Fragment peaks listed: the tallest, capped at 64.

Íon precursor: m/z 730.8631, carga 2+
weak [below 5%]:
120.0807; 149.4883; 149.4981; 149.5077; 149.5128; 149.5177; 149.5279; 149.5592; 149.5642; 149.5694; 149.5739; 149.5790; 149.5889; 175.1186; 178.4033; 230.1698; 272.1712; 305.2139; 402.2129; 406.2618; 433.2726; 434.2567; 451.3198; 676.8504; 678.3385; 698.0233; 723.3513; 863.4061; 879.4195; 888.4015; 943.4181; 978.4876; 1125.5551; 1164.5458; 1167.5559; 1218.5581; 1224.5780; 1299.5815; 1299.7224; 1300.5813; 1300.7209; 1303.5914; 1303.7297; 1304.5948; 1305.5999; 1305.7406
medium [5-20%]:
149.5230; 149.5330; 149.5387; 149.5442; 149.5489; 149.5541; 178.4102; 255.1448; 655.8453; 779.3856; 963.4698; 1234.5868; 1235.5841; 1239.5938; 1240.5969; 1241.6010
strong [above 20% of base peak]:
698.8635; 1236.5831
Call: (+304.21)-EM(+15.99)TTC(+57.02)VFPR (confidence 90%)
Modified residues: a TMTpro tag on the N-terminus, oxidation on M2 and carbamidomethylation on C5; Formula: C56[13C]7H102N14[15N]2O19S2; Monoisotopic mass: 1459.7124 Da; Mass error: -0.5 ppm; Explained intensity: 38%; Cleavages seen: 6 of 8; Species: Homo sapiens; Neutral mass: 1459.712 Da; Residues the ladder does not order: M2-T3, V6-F7
Marked peaks:
m/z 120.0807: imm(F)
m/z 175.1186: y1
m/z 255.1448: y2-NH3
m/z 272.1712: y2
m/z 305.2139: intact tag
m/z 402.2129: y3-NH3
m/z 406.2618: a1
m/z 434.2567: b1
m/z 678.3385: y5
m/z 698.8635: precursor-CH4SO++
m/z 779.3856: y6
m/z 863.4061: y7-NH3
m/z 879.4195: b5-CH4SO
m/z 943.4181: b5
m/z 963.4698: y8-CH4SO
m/z 978.4876: b6-CH4SO
m/z 1125.5551: b7-CH4SO

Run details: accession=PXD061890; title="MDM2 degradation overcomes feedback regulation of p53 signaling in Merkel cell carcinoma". Species of origin: Homo sapiens. Digestion of the proteins employed trypsin. Spectra were acquired by HCD fragmentation; the instrument was Orbitrap Fusion Lumos.